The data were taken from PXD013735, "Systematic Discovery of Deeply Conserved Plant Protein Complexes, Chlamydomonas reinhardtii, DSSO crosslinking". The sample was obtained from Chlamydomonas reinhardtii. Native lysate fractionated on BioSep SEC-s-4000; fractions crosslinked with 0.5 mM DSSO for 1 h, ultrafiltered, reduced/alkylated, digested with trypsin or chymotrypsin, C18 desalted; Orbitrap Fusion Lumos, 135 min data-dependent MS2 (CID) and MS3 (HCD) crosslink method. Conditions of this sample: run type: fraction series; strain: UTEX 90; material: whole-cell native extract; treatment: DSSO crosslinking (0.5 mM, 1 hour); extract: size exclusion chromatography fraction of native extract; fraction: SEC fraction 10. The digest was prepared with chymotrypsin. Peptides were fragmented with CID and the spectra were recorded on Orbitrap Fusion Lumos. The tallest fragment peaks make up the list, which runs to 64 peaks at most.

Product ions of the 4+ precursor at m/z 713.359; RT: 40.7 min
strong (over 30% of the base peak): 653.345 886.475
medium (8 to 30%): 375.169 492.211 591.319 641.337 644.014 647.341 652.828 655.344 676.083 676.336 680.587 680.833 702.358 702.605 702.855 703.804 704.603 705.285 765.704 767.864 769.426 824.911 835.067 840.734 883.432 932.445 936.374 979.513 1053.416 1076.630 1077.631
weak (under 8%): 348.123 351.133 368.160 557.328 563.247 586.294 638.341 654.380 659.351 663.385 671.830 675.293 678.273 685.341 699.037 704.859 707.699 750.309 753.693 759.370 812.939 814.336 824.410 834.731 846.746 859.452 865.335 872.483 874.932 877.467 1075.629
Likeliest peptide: TPGTRNRSVSDFSELTDKNSTPEKAL [90%]
Molecular formula: C119H196N36O45; Calculated mass: 2849.4155 Da; Share of listed intensity explained: 12%; Bonds covered: 9 of 25; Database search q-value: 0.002; Species: Chlamydomonas reinhardtii; Neutral mass: 2849.407 Da
Peak labels:
557.33	y5
859.45	y8
586.29	b11^2
767.86	b14^2
824.41	b15^2
874.93	b16^2
932.45	b17^2
840.73	b23^3
883.43	b24^3
824.91	b15^2 isotope